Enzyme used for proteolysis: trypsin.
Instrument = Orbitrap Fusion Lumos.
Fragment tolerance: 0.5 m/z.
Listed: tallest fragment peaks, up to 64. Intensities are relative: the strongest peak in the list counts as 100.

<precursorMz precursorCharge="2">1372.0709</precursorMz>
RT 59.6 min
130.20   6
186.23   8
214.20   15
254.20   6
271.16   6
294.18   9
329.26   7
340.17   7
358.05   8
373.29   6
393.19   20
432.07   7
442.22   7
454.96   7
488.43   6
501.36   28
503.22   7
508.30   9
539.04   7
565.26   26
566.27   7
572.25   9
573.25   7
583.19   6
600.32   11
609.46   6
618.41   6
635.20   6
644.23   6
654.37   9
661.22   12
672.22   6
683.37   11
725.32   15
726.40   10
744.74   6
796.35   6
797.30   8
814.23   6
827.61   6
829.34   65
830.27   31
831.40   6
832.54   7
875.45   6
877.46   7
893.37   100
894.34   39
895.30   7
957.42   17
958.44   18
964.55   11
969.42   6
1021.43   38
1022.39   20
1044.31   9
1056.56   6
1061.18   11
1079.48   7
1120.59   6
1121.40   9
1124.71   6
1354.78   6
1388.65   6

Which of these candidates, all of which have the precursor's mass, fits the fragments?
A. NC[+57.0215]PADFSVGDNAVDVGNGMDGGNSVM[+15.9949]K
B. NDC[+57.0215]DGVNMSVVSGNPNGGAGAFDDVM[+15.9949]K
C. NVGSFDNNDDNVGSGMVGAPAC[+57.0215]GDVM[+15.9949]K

C. For the b and y ions, the match counts are 2 for A, 6 for B and 15 for C.

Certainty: 99%
Peak labels: y8 at 893.37, y8+i at 894.34, y10 at 1021.43, y5 at 565.26, y10+i at 1022.39, y3 at 393.19, y6 at 725.32, b2 at 214.20, y9 at 964.55, y2 at 294.18, y4 at 508.30, a2 at 186.23, b4 at 358.05, b4-H2O at 340.17, y5+i at 566.27, y1-NH3 at 130.20, b3 at 271.16, y7 at 796.35, y8-H2O at 875.45, y11 at 1120.59, b3-NH3 at 254.20